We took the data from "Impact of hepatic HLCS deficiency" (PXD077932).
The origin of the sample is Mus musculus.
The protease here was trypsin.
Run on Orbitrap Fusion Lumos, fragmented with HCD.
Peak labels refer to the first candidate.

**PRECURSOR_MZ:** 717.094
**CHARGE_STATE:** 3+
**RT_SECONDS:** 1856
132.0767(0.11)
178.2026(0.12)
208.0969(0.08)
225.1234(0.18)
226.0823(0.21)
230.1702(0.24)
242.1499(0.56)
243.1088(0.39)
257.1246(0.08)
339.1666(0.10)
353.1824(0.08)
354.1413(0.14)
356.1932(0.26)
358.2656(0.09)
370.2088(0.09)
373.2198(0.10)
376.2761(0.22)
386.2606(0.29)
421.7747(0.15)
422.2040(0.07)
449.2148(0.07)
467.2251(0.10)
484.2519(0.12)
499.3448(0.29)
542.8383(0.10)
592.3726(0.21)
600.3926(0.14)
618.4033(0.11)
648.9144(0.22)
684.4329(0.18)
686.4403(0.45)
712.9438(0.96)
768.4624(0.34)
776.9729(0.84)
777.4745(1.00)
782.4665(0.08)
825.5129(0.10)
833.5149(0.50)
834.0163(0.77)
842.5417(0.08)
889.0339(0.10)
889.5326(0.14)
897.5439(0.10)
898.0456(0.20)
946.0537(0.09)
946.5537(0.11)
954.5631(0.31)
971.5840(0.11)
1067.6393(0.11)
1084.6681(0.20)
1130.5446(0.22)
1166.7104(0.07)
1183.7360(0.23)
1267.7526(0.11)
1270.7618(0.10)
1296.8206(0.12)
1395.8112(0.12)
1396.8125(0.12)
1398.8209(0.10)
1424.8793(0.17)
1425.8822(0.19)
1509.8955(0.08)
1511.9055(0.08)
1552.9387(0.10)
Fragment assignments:
376.2761 → y1 +K[TMT6plex]
686.4403 → y4 +PNV
842.5417 → y5 +R
421.7747 → y5++
971.5840 → y6 +E
1084.6681 → y7 +I
542.8383 → y7++
1183.7360 → y8 +V
592.3726 → y8++
1296.8206 → y9 +I
648.9144 → y9++
684.4329 → y10++ +A
1424.8793 → y11 +G
712.9438 → y11++
1552.9387 → y12 +Q
776.9729 → y12++
833.5149 → y13++ +L
897.5439 → y14++ +Q
954.5631 → y15++ +N
242.1499 → b2 +LQ
356.1932 → b3 +N
484.2519 → b4 +Q
358.2656 → y1-H2O
825.5129 → y5-NH3
1067.6393 → y7-NH3
1166.7104 → y8-NH3
768.4624 → y12-NH3++
889.0339 → y14-NH3++
946.0537 → y15-NH3++
225.1234 → b2-NH3
339.1666 → b3-NH3
467.2251 → b4-NH3
243.1088 → QN internal
257.1246 → QGA internal
370.2088 → QLQ internal
230.1702 → cleaved tag
777.4745 → y12++ isotope
834.0163 → y13++ isotope
889.5326 → y14-NH3++ isotope
898.0456 → y14++ isotope
946.5537 → y15-NH3++ isotope
1425.8822 → y11 isotope
Proposed peptide: LQNQLQGAIVIERPNVK[TMT6plex] (0.99)
PTMs: a TMT 6/10/11-plex tag on K17
Share of listed intensity explained: 79%
Organism: Mus musculus
Precursor neutral mass: 2148.260 Da
Stretches of unproven order: L1-Q2, P14-V16